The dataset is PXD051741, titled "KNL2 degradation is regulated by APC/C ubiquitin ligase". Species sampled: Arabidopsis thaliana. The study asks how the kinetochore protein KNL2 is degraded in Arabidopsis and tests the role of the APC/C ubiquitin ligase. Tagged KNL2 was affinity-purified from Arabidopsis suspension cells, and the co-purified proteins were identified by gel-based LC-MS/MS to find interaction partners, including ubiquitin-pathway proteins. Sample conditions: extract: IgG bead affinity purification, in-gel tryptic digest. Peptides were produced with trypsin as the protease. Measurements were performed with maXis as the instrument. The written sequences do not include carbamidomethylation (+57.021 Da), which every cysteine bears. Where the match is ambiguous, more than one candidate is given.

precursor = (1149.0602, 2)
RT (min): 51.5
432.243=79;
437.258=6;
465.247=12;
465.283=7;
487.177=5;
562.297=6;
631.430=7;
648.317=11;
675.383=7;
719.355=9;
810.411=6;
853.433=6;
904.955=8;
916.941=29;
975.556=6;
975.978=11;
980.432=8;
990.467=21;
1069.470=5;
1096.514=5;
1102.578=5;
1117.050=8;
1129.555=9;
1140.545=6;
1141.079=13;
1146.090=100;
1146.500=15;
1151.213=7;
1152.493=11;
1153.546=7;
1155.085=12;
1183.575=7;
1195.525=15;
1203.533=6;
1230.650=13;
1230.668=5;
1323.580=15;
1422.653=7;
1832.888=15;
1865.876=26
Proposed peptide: FVAFPIEAVQQSNM[Oxidation]ASEPTSK [confident]
Mods: oxidation on M14 | Calculated mass: 2296.1045 Da | Precursor error: +0.6 ppm | Explained intensity: 50% | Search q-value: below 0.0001 | Neutral mass: 2296.106 Da | Order not shown by the fragments: F1-A3, E7-A8, N13-M14, S16-E17, P18-K21
Peak identities: y4 (432.243), y6 (648.317), y7 (719.355), y9 (980.432), y11 (1195.525), y12 (1323.580), y13 (1422.653), y17^2 (916.941), y18^2 (990.467), b4 (465.247), b5 (562.297), b6 (675.383), b10 (1102.578), b11 (1230.650), b17 (1865.876), parent-64^2 (1117.050), parent-17^2 (1140.545)